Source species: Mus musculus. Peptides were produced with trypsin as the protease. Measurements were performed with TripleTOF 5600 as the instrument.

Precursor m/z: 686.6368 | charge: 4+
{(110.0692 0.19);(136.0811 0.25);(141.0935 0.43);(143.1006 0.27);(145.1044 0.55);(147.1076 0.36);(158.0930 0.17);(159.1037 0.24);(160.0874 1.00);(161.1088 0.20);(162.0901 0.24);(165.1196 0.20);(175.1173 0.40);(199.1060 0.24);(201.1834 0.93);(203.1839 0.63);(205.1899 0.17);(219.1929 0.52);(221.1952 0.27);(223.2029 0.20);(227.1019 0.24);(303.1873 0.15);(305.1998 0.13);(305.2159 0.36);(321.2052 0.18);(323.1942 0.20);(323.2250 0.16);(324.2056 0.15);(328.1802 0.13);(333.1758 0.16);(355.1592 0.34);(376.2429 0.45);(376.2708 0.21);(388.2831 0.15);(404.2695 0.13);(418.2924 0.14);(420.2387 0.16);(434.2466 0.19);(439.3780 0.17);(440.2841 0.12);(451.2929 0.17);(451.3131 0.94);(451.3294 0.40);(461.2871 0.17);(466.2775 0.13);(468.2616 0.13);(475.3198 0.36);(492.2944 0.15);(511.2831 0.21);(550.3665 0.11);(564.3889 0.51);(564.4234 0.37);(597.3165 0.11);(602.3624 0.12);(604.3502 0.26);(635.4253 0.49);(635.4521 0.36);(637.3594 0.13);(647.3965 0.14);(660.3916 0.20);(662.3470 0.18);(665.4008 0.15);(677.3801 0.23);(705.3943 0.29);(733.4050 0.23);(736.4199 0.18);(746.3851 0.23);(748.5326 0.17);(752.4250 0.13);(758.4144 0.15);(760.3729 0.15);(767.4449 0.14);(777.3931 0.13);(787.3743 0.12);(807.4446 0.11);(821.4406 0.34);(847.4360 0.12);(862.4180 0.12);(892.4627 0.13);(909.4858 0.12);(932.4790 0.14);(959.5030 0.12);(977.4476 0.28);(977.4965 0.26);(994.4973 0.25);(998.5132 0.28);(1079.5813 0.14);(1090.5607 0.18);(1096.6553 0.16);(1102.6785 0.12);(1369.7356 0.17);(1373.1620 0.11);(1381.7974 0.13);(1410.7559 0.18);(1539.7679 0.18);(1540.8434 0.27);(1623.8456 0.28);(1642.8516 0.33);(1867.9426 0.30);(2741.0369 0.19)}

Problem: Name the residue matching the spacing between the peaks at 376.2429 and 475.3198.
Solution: They sit 99.0769 apart, and that matches valine (V) (residue mass 99.0684).

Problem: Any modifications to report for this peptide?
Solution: Yes, it bears an iTRAQ 8-plex tag on the N-terminus, an iTRAQ 8-plex tag on K7 and an iTRAQ 8-plex tag on K16.

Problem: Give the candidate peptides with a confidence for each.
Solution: (itraq8)-AVEEEDK(itraq8)MTPEQLAIK(itraq8)
Reliability: firm, 99%

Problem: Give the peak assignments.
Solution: 451.3131 y1, 748.5326 y4, 1102.6785 y7, 602.3624 y8²⁺, 376.2429 b1, 475.3198 b2, 604.3502 b3, 733.4050 b4, 705.3943 b7²⁺, 1540.8434 b8, 821.4406 b9²⁺, 1867.9426 b11, 998.5132 b12²⁺, 1090.5607 b14²⁺, 1623.8456 b9-H2O, 305.2159 intact tag

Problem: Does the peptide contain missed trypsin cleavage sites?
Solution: 1 in total, after K7.

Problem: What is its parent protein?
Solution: 26S proteasome non-ATPase regulatory subunit 14 (Psmd14, O35593), residues 258 to 273.

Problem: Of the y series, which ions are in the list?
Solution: y1, y4, y7 and y8.

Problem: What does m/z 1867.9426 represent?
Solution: The m/z 1867.9426 peak is b11, meaning the first 11 residues (AVEEEDKMTPE), charge 1+.